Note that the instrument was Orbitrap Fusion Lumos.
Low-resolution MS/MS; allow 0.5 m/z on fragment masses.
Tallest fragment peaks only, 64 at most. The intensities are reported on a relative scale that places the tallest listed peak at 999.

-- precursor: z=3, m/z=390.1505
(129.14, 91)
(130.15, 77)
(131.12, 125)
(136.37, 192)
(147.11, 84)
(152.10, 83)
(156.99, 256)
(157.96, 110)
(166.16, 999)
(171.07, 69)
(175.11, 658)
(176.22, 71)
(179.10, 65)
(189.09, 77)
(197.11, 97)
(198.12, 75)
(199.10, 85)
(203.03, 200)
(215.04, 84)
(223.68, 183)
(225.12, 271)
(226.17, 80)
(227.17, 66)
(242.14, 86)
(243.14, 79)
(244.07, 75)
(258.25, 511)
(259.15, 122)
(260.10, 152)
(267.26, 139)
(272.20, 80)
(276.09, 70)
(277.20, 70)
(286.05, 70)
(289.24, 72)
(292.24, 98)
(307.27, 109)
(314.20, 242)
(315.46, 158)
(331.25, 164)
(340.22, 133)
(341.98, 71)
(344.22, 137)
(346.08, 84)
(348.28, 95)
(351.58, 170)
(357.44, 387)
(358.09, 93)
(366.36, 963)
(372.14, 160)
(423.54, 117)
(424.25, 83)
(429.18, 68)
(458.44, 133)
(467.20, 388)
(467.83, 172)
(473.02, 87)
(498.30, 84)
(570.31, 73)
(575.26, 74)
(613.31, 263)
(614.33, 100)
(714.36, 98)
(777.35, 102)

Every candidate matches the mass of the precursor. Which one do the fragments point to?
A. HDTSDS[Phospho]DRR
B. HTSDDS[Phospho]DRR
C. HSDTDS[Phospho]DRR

The answer is HSDTDS[Phospho]DRR, option C.

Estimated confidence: very strong, 98%
What each peak is:
| m/z | ion |
|---|---|
| 166.16 | y2 2+ |
| 175.11 | y1 |
| 197.11 | a2 |
| 223.68 | y3 2+ |
| 225.12 | b2 |
| 258.25 | y4-H3PO4 2+ |
| 307.27 | y4 2+ |
| 314.20 | y2-NH3 |
| 331.25 | y2 |
| 340.22 | b3 |
| 357.44 | parent-H3PO4 3+ |
| 366.36 | y6-H3PO4 2+ |
| 429.18 | y3-NH3 |
| 467.20 | y8-H3PO4 2+ |
| 473.02 | y7 2+ |
| 613.31 | y4 |
| 614.33 | y4 isotope |